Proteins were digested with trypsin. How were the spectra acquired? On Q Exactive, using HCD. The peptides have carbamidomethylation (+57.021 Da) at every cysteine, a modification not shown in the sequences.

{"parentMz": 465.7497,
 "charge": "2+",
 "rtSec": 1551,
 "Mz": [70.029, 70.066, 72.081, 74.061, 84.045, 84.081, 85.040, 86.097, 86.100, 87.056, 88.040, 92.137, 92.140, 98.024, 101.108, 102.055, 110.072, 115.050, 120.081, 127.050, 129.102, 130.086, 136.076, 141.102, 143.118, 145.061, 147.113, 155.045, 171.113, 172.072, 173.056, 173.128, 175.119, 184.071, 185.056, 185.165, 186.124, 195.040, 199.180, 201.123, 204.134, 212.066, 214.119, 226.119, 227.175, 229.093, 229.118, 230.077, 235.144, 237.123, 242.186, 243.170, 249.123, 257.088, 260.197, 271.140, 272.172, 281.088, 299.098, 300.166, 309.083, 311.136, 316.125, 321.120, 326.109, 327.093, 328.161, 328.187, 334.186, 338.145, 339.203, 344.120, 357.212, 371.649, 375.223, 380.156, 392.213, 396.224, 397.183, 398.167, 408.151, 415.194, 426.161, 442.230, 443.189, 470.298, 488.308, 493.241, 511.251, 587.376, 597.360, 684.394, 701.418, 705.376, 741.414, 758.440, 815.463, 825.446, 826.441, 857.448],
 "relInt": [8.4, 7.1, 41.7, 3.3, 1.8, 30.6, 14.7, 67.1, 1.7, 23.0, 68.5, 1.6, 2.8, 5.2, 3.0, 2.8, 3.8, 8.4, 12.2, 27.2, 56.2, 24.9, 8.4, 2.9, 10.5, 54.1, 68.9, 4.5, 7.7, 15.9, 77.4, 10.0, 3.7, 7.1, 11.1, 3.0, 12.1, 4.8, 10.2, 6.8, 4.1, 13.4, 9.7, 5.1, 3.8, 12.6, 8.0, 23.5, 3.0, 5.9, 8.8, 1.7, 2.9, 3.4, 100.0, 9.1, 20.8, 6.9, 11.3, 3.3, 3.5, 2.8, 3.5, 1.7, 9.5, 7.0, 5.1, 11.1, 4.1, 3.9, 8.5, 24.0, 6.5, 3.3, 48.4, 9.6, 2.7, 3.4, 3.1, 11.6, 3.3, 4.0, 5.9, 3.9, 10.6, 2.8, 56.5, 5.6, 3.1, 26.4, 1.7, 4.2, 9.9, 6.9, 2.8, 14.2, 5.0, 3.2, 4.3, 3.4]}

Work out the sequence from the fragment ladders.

Converting the precursor at m/z 465.7497 (2+) to neutral mass gives 929.485 Da.

Series: y; read from: C-terminus; start: water plus a proton (19.018):
y1 147.113: +128.095 = K
y2 260.197: +113.084 = L/I
y3 375.223: +115.026 = D
y4 488.308: +113.085 = L/I
y5 587.376: +99.068 = V
y6 701.418: +114.042 = N
y7 758.440: +57.022 = G
y8 815.463: +57.023 = G
From the end of the y ladder to the whole peptide (MH+): 115.03 = D

b ladder (N-terminus first), start = proton (1.007):
b2 173.056: +172.049 = a gap (could be D + G, in either order)
b3 230.077: +57.021 = G
b4 344.120: +114.043 = N
b5 443.189: +99.069 = V

The matched peptide reads DGGNVIDLK and has a calculated mass of 929.482 Da. The masses do not tell L from I, so that choice is not read from the ladders.

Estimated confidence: 0.99
Assignments: {"260.197": "y2", "173.056": "b2", "147.113": "y1", "88.040": "a1", "86.097": "imm. L/I", "488.308": "y4", "129.102": "y1-H2O", "145.061": "a2", "375.223": "y3", "72.081": "imm. V", "84.081": "imm. K-NH3", "587.376": "y5", "130.086": "y1-NH3", "344.120": "b4", "230.077": "b3", "87.056": "imm. N", "172.072": "int(GN)", "758.440": "y7", "212.066": "b3-H2O", "229.093": "int(GGN)", "186.124": "int(NV-CO)", "328.187": "int(VID)", "443.189": "b5", "701.418": "y6", "214.119": "int(NV)", "326.109": "b4-H2O", "271.140": "int(GNV)", "242.186": "y2-H2O", "115.050": "int(GG)", "229.118": "int(ID)", "327.093": "b4-NH3", "201.123": "int(ID-CO)", "357.212": "y3-H2O", "426.161": "b5-NH3", "328.161": "int(GGNV)", "815.463": "y8", "155.045": "b2-H2O", "684.394": "y6-NH3", "415.194": "a5", "442.230": "int(NVID)", "316.125": "a4", "101.108": "imm. K", "741.414": "y7-NH3", "470.298": "y4-H2O", "243.170": "y2-NH3"}